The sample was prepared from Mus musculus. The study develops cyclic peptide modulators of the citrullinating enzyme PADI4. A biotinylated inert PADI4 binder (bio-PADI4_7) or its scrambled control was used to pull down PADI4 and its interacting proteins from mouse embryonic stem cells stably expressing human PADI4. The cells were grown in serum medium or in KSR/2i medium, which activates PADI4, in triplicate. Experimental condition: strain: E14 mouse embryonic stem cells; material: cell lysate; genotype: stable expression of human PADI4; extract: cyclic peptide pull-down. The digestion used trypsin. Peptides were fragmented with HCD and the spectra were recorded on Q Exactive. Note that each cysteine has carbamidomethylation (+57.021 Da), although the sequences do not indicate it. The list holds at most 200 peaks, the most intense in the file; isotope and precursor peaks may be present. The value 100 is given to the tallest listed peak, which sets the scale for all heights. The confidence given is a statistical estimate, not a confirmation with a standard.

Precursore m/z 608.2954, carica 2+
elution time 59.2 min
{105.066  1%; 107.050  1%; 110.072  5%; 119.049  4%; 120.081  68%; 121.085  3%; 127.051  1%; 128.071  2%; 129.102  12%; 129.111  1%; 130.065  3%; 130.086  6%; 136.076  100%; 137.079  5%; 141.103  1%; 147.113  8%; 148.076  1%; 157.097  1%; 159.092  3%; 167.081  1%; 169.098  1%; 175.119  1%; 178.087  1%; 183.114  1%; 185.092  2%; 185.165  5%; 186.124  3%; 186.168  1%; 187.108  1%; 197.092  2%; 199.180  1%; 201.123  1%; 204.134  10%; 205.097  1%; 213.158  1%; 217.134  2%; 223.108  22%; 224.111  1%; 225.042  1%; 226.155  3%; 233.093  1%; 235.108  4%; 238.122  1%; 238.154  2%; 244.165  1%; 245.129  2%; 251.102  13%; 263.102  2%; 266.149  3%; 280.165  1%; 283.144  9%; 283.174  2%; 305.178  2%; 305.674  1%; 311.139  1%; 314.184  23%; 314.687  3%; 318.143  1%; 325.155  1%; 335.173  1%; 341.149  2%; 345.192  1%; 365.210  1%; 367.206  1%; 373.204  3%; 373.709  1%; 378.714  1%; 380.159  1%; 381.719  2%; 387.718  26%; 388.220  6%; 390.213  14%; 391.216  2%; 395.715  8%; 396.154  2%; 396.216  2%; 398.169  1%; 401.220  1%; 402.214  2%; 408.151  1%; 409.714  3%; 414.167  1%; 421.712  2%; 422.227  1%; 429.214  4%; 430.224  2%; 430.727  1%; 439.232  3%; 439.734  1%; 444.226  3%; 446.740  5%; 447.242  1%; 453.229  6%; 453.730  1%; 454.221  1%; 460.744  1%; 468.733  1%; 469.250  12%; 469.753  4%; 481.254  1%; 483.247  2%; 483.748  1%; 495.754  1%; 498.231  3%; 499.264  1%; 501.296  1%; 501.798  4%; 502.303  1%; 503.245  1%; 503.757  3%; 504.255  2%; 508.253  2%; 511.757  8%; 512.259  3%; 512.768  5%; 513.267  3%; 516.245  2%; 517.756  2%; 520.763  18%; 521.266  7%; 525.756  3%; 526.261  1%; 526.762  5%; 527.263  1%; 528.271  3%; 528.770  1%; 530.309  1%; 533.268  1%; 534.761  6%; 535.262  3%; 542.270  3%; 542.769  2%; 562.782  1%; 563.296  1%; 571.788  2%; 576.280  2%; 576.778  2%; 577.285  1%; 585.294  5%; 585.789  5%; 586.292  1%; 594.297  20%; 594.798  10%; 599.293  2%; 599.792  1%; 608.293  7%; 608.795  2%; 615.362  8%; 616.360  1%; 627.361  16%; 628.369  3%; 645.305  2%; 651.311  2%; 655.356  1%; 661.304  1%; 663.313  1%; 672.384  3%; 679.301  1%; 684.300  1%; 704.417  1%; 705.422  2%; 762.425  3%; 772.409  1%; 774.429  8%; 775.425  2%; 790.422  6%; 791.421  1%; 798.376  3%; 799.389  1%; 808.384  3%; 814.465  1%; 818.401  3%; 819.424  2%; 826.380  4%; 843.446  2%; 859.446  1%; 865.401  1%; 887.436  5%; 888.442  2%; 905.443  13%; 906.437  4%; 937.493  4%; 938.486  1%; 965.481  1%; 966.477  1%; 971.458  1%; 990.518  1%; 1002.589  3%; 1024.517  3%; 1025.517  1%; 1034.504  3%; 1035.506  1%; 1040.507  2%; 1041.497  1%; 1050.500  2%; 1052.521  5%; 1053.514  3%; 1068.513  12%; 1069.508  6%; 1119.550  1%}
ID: FPYPSHPQDK 75%; another sequence or form 25%
Measured neutral mass: 1214.576 Da
Fragment ions: imm(H) 110.072, imm(F) 120.081, imm(F) 13C 121.085, y1-H2O 129.102, y1-NH3 130.086, imm(Y) 136.076, imm(Y) 13C 137.079, y1 147.113, a2 217.134, b2 245.129, y9-H2O²⁺ 525.756, y9-H2O²⁺ 13C 526.261, y9²⁺ 534.761, y9²⁺ 13C 535.262, precursor-H2O²⁺ 599.293, precursor-H2O²⁺ 13C 599.792, precursor²⁺ 608.293, precursor²⁺ 13C 608.795, y7 808.384, b7 826.380, y8 971.458, y9-H2O 1050.500, y9 1068.513, y9 13C 1069.508